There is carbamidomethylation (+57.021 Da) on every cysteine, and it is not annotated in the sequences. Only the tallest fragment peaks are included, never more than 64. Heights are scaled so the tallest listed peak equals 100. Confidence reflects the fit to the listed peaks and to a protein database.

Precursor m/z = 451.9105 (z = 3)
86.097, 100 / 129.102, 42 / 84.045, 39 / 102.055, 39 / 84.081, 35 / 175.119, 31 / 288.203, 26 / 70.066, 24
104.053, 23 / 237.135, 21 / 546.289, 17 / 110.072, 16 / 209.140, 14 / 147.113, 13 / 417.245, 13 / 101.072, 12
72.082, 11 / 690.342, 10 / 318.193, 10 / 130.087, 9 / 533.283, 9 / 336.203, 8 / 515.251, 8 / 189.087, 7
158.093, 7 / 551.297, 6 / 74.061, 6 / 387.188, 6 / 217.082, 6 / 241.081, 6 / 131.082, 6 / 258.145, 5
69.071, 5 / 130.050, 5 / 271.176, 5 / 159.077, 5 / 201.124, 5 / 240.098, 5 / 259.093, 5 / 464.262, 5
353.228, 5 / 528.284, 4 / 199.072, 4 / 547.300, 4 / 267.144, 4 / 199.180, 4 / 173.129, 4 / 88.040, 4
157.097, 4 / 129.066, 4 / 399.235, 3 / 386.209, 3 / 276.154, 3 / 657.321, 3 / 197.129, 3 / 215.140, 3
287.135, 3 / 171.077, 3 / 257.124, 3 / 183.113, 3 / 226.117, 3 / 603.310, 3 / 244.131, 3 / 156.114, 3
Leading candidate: HVVQSISAQQEK
Certainty: very high
Alternatives: none close
Modifications: none
Elemental formula: C57H96N18O20
Mass error: +3.6 ppm
Intensity explained: 62%
Bonds covered: 8 of 11
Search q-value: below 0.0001
From protein: ATP synthase subunit b (ATP5PB, A0ABI7Z181)
Protein positions: 252-263
Measured neutral mass: 1352.710 Da
Peaks accounted for: imm. V 72.082; y_1 2+ 74.061; imm. E-H2O 84.045; imm. K-NH3 84.081; imm. L/I 86.097; imm. Q 101.072; imm. E 102.055; imm. H 110.072; y_1-H2O 129.102; y_1-NH3 130.087; y_1 147.113; a_2 209.140; b_2 237.135; y_2-H2O 258.145; b_5-H2O 2+ 267.144; y_2 276.154; int(SAQ) 287.135; b_3-H2O 318.193; b_3 336.203; y_3-NH3 387.188; b_4 464.262; y_4-NH3 515.251; b_5-H2O 533.283; b_5 551.297; y_5 603.310; y_6 690.342

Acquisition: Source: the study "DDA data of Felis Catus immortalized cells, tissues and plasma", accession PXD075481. This one is from Felis catus. Experimental condition: material: brain tissue; health: healthy. Proteins were subjected to digestion with trypsin. Instrument used: Q Exactive HF. Fragmentation used: HCD.